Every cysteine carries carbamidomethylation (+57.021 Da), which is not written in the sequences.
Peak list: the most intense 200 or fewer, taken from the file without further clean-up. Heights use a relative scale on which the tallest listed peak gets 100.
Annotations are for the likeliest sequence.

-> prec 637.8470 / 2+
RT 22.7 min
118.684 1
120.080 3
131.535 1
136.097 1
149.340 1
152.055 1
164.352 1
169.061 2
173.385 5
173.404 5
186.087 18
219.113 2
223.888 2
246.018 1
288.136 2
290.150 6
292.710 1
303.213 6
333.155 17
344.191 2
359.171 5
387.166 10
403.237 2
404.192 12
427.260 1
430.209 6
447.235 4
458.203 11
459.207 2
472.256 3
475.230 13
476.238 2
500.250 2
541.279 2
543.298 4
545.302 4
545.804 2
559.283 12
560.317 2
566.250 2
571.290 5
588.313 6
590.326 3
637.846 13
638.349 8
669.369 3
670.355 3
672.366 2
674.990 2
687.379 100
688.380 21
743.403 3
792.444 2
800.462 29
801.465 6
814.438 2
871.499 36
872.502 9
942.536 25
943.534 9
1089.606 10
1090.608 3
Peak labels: 120.08 Imm-F | 169.06 b2-NH3 | 186.09 b2 | 219.11 FA internal | 290.15 FAA internal | 303.21 y2 | 333.16 b3 | 344.19 y6²⁺ | 387.17 b4-NH3 | 404.19 b4 | 447.24 a5 | 458.20 b5-NH3 | 459.21 b5-NH3 13C | 475.23 b5 | 545.30 y10²⁺ | 545.80 y10²⁺ 13C | 560.32 a6 | 571.29 b6-NH3 | 588.31 b6 | 590.33 y5 | 637.85 precursor²⁺ | 638.35 precursor²⁺ 13C | 669.37 y6-H2O | 670.36 y6-NH3 | 687.38 y6 | 688.38 y6 13C | 800.46 y7 | 801.47 y7 13C | 871.50 y8 | 872.50 y8 13C | 942.54 y9 | 943.53 y9 13C | 1089.61 y10 | 1090.61 y10 13C
ID: ANFAALPATDRK
Posterior probability: 99%
Lower-ranked matches: nothing close
Mods: none
Formula: C56H91N17O17
Theoretical neutral mass: 1273.6779 Da
Precursor error: +1.2 ppm
Bond coverage: 7 of 11
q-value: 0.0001
Measured neutral mass: 1273.679 Da
Order not shown by the fragments: A1-N2, A8-D10, R11-K12

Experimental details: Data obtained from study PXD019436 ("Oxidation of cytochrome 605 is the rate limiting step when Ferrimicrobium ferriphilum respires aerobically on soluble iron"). Sampled organism(s): Ferrimicrobium acidiphilum DSM 19497. The sample: run type: fraction series; strain: DSM 19497; material: cells; fraction: basic reverse phase fraction 08. The enzyme used for digestion was trypsin. Recorded with HCD fragmentation (instrument: Orbitrap Fusion).